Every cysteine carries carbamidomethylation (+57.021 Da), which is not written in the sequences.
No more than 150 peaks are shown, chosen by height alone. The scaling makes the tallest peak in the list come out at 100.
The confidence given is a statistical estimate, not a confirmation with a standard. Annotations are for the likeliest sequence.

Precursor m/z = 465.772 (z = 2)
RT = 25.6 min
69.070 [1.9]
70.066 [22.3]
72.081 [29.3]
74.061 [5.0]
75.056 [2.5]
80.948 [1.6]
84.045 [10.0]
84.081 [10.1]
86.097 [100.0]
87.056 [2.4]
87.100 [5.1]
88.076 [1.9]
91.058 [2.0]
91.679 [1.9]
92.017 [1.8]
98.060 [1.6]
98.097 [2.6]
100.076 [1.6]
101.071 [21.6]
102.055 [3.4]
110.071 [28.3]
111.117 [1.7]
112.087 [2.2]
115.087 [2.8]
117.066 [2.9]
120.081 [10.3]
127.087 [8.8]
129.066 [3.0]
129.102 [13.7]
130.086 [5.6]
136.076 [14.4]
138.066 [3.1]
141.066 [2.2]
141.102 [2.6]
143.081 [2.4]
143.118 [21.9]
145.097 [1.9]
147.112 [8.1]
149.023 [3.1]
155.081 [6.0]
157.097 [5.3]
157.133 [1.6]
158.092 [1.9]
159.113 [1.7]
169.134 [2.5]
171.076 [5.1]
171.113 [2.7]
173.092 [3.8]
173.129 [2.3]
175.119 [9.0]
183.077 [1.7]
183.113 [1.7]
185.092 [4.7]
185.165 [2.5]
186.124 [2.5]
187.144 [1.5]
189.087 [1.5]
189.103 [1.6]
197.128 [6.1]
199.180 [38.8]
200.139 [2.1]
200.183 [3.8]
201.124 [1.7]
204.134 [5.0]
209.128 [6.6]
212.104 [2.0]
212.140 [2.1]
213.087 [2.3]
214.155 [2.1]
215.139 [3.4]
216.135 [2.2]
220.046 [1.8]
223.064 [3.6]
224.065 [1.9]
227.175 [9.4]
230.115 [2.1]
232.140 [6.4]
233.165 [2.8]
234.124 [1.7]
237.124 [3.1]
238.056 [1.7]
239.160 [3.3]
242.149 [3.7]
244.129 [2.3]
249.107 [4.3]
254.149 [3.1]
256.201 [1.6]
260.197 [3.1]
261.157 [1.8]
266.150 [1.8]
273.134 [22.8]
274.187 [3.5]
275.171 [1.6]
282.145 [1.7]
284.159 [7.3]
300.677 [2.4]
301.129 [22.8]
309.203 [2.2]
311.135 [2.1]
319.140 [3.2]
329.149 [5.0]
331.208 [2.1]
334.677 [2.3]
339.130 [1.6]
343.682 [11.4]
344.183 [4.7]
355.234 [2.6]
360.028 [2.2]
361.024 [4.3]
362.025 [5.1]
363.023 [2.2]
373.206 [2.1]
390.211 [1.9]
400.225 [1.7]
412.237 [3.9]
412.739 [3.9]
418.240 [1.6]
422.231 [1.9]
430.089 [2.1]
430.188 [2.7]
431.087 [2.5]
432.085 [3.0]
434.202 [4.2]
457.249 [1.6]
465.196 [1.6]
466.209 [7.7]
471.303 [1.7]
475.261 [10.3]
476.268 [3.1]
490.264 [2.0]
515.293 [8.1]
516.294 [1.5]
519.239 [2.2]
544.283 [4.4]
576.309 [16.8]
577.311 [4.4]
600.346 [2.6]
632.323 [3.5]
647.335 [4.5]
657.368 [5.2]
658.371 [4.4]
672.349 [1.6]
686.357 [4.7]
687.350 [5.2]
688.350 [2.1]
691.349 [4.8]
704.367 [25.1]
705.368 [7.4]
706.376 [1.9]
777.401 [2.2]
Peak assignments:
175.119 y_1 +R
232.140 y_2 +G
331.208 y_3 +V
418.240 y_4 +S
475.261 y_5 +G
576.309 y_6 +T
704.367 y_7 +Q
227.175 b_2 +LI
355.234 b_3 +Q
158.092 y_1-NH3
400.225 y_4-H2O
457.249 y_5-H2O
686.357 y_7-H2O
343.682 y_7-H2O++
199.180 a_2
244.129 GSV internal
72.081 Imm-V
74.061 Imm-T
84.045 Imm-Q-NH3
86.097 Imm-L/I
101.071 Imm-Q
112.087 Imm-R-NH3
87.100 Imm-L/I iso1
200.183 a_2 iso1
344.183 y_7-H2O++ iso1
476.268 y_5 iso1
577.311 y_6 iso1
705.368 y_7 iso1
706.376 y_7 iso2
Candidate peptides:
  LIQTGSVGR [high]
Modified residues: none
Chemical formula: C39H71N13O13
Theoretical neutral mass: 929.5294 Da
Share of listed intensity explained: 40%
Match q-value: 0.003
Observed mass: 929.529 Da
Peptide ends: one end was not made by the enzyme

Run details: Experimental condition: genotype: wild type; material: lung. Peptides were generated by digestion with trypsin. Frag. method: HCD.